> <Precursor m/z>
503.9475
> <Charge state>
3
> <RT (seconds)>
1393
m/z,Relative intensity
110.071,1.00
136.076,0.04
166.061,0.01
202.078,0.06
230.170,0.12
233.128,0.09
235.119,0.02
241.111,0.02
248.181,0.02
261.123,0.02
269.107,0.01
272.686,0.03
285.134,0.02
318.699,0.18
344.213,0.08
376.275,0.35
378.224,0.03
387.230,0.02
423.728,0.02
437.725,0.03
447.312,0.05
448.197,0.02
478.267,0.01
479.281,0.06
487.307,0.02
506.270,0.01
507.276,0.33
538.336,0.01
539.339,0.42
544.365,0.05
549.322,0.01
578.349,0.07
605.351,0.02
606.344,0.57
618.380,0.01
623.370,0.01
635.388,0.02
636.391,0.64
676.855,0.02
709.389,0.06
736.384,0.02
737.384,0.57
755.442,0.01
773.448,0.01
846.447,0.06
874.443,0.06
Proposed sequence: [TMT6plex]-NYVMHPYK[TMT6plex] (near certain, 99%)
Molecular formula: C65[13C]8H110N14[15N]2O16S; Intensity explained: 91%; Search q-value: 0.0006; Precursor neutral mass: 1508.821 Da; Residues whose order the peaks leave open: none
Peak assignments:
* 376.28 = y1
* 539.34 = y2
* 636.39 = y3
* 318.70 = y3++
* 773.45 = y4
* 387.23 = y4++
* 344.21 = b1
* 507.28 = b2
* 606.34 = b3
* 737.38 = b4
* 874.44 = b5
* 437.73 = b5++
* 618.38 = y3-H2O
* 755.44 = y4-H2O
* 479.28 = a2
* 578.35 = a3
* 709.39 = a4
* 846.45 = a5
* 233.13 = int PY-CO
* 235.12 = int HP
* 241.11 = int MH-CO
* 261.12 = int PY
* 269.11 = int MH
* 110.07 = H immonium
* 136.08 = Y immonium
* 230.17 = tag ion

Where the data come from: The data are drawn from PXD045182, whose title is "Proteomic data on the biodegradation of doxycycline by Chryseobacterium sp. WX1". This sample is of Chryseobacterium sp. P567 origin. Sample details: strain: WX1; material: cells; time: 24 h; medium: doxycycline degradation medium. Proteolysis was carried out with trypsin. How were the spectra acquired? On Orbitrap Exploris 480, using HCD.